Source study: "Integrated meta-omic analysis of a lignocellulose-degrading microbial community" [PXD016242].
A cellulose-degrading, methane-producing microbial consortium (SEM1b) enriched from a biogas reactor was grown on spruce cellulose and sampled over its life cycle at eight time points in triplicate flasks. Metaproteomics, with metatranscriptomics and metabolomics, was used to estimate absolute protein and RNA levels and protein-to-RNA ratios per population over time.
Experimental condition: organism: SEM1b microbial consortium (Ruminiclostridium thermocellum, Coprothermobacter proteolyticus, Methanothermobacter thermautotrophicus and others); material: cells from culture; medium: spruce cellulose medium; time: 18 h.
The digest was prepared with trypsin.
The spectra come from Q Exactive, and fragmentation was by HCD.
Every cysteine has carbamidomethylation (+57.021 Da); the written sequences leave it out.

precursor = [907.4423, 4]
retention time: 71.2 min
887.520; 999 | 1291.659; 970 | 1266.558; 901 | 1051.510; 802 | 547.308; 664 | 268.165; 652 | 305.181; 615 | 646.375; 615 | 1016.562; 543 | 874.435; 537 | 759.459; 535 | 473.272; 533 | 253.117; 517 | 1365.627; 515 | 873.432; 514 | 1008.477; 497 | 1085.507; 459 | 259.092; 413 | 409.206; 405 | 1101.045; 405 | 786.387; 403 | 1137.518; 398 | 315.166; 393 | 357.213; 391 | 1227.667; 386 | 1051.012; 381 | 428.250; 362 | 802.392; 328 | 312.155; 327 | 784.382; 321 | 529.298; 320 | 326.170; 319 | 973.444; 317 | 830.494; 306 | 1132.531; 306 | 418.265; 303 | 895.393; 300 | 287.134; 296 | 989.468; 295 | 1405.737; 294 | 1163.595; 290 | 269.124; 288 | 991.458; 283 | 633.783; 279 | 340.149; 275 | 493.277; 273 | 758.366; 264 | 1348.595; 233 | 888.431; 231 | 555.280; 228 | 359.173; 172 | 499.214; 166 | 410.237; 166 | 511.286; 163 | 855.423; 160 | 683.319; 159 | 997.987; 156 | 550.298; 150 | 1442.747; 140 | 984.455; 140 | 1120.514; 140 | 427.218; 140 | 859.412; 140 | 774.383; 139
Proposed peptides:
  ITAAATSGEAPDITQVGSTWTAAIGAMEGALVELTGK plus a calcium ion in place of two protons (+37.947 Da), site not determined: 0.40
Observed mass: 3625.740 Da
Marked peaks:
* 887.520 = y9
* 547.308 = y5
* 268.165 = b3-H2O
* 305.181 = y3
* 646.375 = y6
* 874.435 = b10 isotope
* 759.459 = y7
* 873.432 = b10
* 1085.507 = b12
* 315.166 = int. TAAA
* 357.213 = b4
* 428.250 = b5
* 802.392 = b9
* 784.382 = b9-H2O
* 529.298 = b6
* 326.170 = int. PDI
* 830.494 = y8
* 418.265 = y4
* 555.280 = int. PDITQ
* 359.173 = int. WTA
* 410.237 = b5-H2O
* 511.286 = b6-H2O
* 855.423 = b10-H2O
* 427.218 = int. PDIT